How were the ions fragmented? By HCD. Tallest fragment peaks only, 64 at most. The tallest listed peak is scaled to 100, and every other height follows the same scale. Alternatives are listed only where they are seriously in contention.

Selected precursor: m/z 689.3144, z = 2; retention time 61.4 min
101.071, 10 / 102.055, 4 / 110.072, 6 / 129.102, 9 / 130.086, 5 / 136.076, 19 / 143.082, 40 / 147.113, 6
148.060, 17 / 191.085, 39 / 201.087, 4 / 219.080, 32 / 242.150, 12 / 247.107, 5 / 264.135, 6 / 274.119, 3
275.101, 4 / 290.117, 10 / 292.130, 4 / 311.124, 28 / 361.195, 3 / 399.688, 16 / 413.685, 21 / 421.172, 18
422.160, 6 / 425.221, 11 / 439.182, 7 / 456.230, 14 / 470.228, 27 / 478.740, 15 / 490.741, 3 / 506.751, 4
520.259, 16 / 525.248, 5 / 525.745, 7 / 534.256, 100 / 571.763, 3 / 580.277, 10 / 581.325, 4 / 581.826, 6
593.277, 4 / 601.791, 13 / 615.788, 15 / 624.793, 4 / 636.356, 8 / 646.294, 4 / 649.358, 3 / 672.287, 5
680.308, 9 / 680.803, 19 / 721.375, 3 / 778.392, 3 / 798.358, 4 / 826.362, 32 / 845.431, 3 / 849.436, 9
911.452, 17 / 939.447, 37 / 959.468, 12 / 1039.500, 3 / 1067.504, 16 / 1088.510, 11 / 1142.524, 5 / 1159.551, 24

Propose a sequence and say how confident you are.
#1 SMAENRHLQYE [0.99]

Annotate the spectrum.
y1 at 148.060 | y2 at 311.124 | y3 at 439.182 | y6 at 845.431 | y7 at 959.468 | y8 at 1088.510 | y9 at 1159.551 | y9^2 at 580.277 | b2 at 219.080 | b3 at 290.117 | b7 at 826.362 | b7^2 at 413.685 | b8 at 939.447 | b8^2 at 470.228 | b9 at 1067.504 | b9^2 at 534.256 | b10^2 at 615.788 | y3-H2O at 421.172 | y3-NH3 at 422.160 | y9-NH3 at 1142.524 | y9-NH3^2 at 571.763 | b9-H2O^2 at 525.248 | b9-NH3^2 at 525.745 | a2 at 191.085 | a8 at 911.452 | p-H2O^2 at 680.308 | p-NH3^2 at 680.803 | int AE at 201.087 | int LQ at 242.150 | int QY-CO at 264.135 | int QY at 292.130 | Q immonium at 101.071 | E immonium at 102.055 | H immonium at 110.072 | Y immonium at 136.076

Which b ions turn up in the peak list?
b2, b3, b7, b8, b9 and b10.

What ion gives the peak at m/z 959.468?
You are looking at y7 at m/z 959.468, which corresponds to the last 7 residues (NRHLQYE), charge 1+.

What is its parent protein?
Thiol S-methyltransferase TMT1B (TMT1B, Q6UX53), residues 110 to 120.

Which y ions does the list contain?
y1, y2, y3, y6, y7, y8 and y9.